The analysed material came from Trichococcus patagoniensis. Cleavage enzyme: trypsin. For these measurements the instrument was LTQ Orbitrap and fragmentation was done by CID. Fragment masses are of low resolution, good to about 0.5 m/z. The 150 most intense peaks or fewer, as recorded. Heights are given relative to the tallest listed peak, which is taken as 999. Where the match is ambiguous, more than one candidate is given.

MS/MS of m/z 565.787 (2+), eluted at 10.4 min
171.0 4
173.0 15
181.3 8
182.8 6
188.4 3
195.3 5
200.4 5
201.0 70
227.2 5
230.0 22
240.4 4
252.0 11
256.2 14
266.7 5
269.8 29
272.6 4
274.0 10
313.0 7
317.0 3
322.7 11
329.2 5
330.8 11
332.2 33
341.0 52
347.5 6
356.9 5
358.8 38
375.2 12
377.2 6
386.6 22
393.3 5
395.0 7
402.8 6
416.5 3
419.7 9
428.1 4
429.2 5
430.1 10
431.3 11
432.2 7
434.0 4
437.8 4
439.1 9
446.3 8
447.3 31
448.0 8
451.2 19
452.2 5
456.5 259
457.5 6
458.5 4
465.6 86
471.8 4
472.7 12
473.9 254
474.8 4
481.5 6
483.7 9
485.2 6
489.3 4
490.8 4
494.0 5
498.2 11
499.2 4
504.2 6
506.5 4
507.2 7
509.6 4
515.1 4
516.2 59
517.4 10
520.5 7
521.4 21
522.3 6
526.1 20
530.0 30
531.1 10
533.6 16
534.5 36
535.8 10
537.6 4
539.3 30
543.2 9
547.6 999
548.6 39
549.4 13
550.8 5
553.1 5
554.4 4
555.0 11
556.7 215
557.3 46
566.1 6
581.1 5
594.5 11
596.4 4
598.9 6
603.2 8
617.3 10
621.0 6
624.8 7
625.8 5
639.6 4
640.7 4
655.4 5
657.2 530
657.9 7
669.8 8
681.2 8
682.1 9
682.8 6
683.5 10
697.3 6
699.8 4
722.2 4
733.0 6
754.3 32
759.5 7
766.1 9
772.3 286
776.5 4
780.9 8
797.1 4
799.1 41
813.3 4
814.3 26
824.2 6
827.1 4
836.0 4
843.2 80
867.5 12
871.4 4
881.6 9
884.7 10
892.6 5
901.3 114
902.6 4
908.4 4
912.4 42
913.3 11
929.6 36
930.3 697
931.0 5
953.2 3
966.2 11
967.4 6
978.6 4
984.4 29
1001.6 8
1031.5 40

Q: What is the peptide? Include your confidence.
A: VTSADPEVNAK
Certainty: 0.99

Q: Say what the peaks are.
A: b3-H2O 269.8; y3 332.2; b4-H2O 341.0; y7(2+) 386.6; y9-H2O(2+) 456.5; y9(2+) 465.6; b5 473.9; b5 13C 474.8; y10(2+) 516.2; prec-H2O(2+) 556.7; y6 657.2; y7-H2O 754.3; y7 772.3; b8 799.1; y8 843.2; y9-H2O 912.4; y9 930.3; b10 984.4; y10 1031.5